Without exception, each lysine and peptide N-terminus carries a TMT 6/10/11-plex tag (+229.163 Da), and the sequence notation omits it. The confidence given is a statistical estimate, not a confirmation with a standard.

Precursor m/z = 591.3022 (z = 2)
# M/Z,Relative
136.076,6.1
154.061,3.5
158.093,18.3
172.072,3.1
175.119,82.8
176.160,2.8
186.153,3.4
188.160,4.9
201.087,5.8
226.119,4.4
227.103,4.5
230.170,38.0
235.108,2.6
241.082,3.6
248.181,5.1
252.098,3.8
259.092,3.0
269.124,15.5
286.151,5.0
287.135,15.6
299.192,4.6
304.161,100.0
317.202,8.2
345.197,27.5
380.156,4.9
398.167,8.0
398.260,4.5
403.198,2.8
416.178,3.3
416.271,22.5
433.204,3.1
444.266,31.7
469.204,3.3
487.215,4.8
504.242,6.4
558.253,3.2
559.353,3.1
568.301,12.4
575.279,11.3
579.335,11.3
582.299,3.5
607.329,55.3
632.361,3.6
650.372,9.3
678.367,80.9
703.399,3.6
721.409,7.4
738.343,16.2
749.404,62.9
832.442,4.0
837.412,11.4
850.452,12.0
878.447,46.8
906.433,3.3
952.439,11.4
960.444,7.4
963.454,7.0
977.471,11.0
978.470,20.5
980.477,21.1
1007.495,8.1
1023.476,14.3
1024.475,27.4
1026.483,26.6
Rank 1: DVFSAEER
Match probability: 99%
Modified residues: only the fixed ones | Molecular formula: C48[13C]4H81N12[15N]O18 | Precursor mass error: -2.4 ppm | Matched intensity: 65% | Cleavages seen: 6 of 7 | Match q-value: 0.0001 | Neutral mass: 1180.590 Da
Peak labels: 175.12 -> y1 | 304.16 -> y2 | 433.20 -> y3 | 504.24 -> y4 | 738.34 -> y6 | 837.41 -> y7 | 345.20 -> b1 | 444.27 -> b2 | 678.37 -> b4 | 749.40 -> b5 | 878.45 -> b6 | 1007.50 -> b7 | 158.09 -> y1-NH3 | 286.15 -> y2-H2O | 287.14 -> y2-NH3 | 416.18 -> y3-NH3 | 487.22 -> y4-NH3 | 317.20 -> a1 | 416.27 -> a2 | 650.37 -> a4 | 721.41 -> a5 | 850.45 -> a6 | 582.30 -> precursor-H2O++ | 201.09 -> int AE | 235.11 -> int FS | 241.08 -> int EE-H2O | 259.09 -> int EE | 230.17 -> cleaved tag

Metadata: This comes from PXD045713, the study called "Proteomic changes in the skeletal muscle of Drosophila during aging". Sample: Drosophila melanogaster. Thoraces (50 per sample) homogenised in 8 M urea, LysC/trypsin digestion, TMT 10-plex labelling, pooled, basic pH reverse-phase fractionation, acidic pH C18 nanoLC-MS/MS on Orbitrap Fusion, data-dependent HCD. Sample conditions: run type: fraction series; strain: w1118; material: thorax (skeletal muscle), male; mixed conditions: age 1 week and 8 weeks; fraction: 6. The protein sample was treated with trypsin for digestion. The instrument in this experiment was Orbitrap Fusion; ions were fragmented by HCD.